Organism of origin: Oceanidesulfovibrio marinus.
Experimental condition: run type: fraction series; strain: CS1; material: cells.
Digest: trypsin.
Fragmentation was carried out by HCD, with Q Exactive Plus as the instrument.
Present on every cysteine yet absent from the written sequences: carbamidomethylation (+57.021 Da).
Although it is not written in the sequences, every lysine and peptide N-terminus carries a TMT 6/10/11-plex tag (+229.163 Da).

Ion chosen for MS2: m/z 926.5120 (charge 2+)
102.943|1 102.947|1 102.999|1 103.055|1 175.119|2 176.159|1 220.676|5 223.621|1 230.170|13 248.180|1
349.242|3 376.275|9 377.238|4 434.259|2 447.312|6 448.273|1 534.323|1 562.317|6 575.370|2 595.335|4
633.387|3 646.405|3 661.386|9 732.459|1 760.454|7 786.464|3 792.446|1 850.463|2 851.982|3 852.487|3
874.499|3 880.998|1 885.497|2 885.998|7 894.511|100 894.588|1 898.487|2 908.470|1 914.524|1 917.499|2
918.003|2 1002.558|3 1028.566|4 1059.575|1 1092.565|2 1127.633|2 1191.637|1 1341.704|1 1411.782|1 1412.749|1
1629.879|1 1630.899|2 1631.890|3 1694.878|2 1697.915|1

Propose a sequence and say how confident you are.
* FGQVVNQGM[+15.9949]AQAK 0.99

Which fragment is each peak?
230.170 (tag ion); 349.242 (a1); 376.275 (y1); 377.238 (b1); 434.259 (b2); 447.312 (y2); 534.323 (a3); 562.317 (b3); 575.370 (y3); 633.387 (a4); 646.405 (y4); 661.386 (b4); 732.459 (a5); 760.454 (b5); 786.464 (y6-CH4SO); 850.463 (y6); 874.499 (b6); 894.511 (precursor-CH4SO^2); 914.524 (y7-CH4SO); 917.499 (precursor-H2O^2); 918.003 (precursor-NH3^2); 1002.558 (b7); 1028.566 (y8-CH4SO); 1059.575 (b8); 1092.565 (y8); 1127.633 (y9-CH4SO); 1191.637 (y9); 1341.704 (b11-CH4SO); 1411.782 (y12-CH4SO); 1412.749 (b12-CH4SO)

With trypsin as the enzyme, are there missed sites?
None.

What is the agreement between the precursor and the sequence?
Against the calculated m/z of 926.5112, the error is +0.9 ppm.

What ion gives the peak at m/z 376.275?
m/z 376.275 is labelled y1, which refers to the last residue (K), charge 1+.